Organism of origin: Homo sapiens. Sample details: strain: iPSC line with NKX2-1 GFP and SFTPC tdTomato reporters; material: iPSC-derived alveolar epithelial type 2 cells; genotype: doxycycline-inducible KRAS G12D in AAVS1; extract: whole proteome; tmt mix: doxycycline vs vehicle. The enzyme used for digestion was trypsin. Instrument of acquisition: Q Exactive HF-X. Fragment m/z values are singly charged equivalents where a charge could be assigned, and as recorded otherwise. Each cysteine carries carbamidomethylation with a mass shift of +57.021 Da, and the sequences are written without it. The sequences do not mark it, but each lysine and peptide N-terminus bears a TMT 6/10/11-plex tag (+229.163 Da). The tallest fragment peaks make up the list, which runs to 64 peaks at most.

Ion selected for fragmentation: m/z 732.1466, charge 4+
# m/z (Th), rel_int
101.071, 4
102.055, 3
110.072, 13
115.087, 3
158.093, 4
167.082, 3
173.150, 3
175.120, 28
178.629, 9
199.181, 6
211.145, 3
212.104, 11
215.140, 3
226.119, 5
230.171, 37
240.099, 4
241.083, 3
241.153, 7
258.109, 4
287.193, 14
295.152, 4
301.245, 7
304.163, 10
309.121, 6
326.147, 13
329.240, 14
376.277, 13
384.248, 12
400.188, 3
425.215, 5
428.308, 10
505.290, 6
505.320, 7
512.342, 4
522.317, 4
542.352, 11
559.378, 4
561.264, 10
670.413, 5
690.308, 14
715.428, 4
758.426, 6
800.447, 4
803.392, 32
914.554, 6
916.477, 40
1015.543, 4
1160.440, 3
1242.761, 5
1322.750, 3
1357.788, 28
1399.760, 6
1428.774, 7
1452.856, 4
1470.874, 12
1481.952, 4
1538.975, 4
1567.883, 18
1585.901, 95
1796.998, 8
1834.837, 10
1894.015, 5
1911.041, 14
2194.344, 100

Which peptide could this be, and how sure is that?
VVNQGTGKDLDPNNVIIEQEER (99%)

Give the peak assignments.
1585.901 = b11, 916.477 = y7, 230.171 = tag ion, 803.392 = y6, 1357.788 = b9, 175.120 = y1, 1567.883 = b11-18, 690.308 = y5, 329.240 = b1, 1911.041 = b14, 326.147 = internal PNN, 1470.874 = b10, 542.352 = b3, 212.104 = internal PN, 304.163 = y2, 428.308 = b2, 561.264 = y4, 1796.998 = b13, 301.245 = a1, 1894.015 = b14-17, 1242.761 = b8, 670.413 = b4, 425.215 = internal PNNV, 1015.543 = y8, 158.093 = y1-17, 101.071 = imm. Q, 240.099 = internal EQ-18, 258.109 = internal EQ, 1452.856 = b10-18, 102.055 = imm. E

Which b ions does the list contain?
b1, b2, b3, b4, b8, b9, b10, b11, b13 and b14.